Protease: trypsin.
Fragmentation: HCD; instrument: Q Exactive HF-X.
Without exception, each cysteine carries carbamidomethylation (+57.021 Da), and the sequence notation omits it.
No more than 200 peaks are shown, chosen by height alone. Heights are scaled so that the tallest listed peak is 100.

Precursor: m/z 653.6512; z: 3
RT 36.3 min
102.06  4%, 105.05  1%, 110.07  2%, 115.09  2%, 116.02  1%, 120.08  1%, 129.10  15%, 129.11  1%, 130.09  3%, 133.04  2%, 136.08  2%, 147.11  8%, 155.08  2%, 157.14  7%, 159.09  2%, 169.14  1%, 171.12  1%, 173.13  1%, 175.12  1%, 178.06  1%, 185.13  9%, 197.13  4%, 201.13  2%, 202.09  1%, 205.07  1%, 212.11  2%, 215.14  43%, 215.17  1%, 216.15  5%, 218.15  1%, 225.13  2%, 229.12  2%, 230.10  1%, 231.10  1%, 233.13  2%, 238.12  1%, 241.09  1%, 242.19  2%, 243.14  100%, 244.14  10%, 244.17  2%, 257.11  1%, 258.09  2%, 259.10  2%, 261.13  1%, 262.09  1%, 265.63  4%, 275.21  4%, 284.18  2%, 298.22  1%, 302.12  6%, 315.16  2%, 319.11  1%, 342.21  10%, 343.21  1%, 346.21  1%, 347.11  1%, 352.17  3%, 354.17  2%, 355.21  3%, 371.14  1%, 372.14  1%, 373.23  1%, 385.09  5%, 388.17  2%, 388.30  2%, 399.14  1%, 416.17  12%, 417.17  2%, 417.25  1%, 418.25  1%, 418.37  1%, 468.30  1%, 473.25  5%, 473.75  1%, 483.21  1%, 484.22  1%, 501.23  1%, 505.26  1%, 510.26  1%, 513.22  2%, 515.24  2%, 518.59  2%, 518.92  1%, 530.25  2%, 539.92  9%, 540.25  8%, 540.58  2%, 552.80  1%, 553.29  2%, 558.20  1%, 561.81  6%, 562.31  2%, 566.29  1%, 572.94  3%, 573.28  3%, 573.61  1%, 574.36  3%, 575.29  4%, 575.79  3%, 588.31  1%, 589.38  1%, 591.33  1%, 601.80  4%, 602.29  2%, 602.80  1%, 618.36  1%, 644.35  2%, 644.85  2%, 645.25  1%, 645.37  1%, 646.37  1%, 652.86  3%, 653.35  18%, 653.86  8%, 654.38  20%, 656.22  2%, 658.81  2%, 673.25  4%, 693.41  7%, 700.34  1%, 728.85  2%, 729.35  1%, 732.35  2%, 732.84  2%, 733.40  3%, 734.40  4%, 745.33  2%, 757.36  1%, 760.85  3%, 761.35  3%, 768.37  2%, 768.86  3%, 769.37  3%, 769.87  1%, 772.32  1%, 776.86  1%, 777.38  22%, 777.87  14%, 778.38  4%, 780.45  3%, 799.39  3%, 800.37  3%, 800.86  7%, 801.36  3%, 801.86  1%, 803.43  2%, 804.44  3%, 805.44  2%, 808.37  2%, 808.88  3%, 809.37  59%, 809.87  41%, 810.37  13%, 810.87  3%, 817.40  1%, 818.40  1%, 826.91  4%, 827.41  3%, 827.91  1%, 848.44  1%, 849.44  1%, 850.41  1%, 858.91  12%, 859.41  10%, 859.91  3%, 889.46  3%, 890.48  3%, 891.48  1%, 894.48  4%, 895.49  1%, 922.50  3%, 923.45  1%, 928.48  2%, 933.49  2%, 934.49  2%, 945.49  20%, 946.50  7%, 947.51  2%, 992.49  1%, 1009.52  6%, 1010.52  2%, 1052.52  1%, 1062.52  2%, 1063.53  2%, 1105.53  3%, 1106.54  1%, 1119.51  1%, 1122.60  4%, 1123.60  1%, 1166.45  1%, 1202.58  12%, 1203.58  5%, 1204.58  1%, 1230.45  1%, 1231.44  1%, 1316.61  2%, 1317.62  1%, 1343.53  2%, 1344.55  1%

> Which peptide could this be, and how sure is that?
LEVPGM[Oxidation]NPCPNCGELKK
Assignment confidence: 99%

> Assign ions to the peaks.
102.06 is immonium E; 129.10 is y1-H2O; 130.09 is y1-NH3; 133.04 is immonium C(cam); 147.11 is y1; 155.08 is internal-PG; 169.14 is internal-VP-CO; 197.13 is internal-VP; 201.13 is internal-EV-CO; 205.07 is internal-GM[Oxidation]; 212.11 is internal-NP; 215.14 is a2; 216.15 is a2 iso1; 225.13 is b2-H2O; 229.12 is internal-EV; 230.10 is internal-PC-CO; 242.19 is internal-LK; 243.14 is b2; 244.14 is b2 iso1; 258.09 is internal-PC; 262.09 is internal-M[Oxidation]N; 275.21 is y2; 302.12 is internal-PGM[Oxidation]; 319.11 is internal-GM[Oxidation]N; 342.21 is b3; 343.21 is b3 iso1; 347.11 is internal-CGE; 372.14 is internal-NPC; 388.30 is y3; 416.17 is internal-PGM[Oxidation]N; 417.17 is internal-PGM[Oxidation]N iso1; 473.25 is y8++; 473.75 is y8++ iso1; 513.22 is internal-PGM[Oxidation]NP; 539.92 is y14+++; 540.25 is y14+++ iso1; 540.58 is y14+++ iso2; 558.20 is internal-PNCGE; 572.94 is y15+++; 573.28 is y15+++ iso1; 573.61 is y15+++ iso2; 574.36 is y5; 601.80 is y10++; 602.29 is y10++ iso1; 602.80 is y10++ iso2; 658.81 is y11++; 673.25 is internal-PGM[Oxidation]NPC; 728.85 is y13-CH4SO++; 729.35 is y13-CH4SO++ iso1; 734.40 is y6; 757.36 is b7; 760.85 is y13++; 761.35 is y13++ iso1; 777.38 is y14-CH4SO++; 777.87 is y14-CH4SO++ iso1; 778.38 is y14-CH4SO++ iso2; 800.37 is y14-H2O++; 800.86 is y14-NH3++; 801.36 is y14-NH3++ iso1; 801.86 is y14-NH3++ iso2; 809.37 is y14++; 809.87 is y14++ iso1; 810.37 is y14++ iso2; 810.87 is y14++ iso3; 826.91 is y15-CH4SO++; 827.41 is y15-CH4SO++ iso1; 827.91 is y15-CH4SO++ iso2; 848.44 is y7; 849.44 is y7 iso1; 858.91 is y15++; 859.41 is y15++ iso1; 859.91 is y15++ iso2; 945.49 is y8; 946.50 is y8 iso1; 947.51 is y8 iso2; 1105.53 is y9; 1106.54 is y9 iso1; 1202.58 is y10; 1203.58 is y10 iso1; 1204.58 is y10 iso2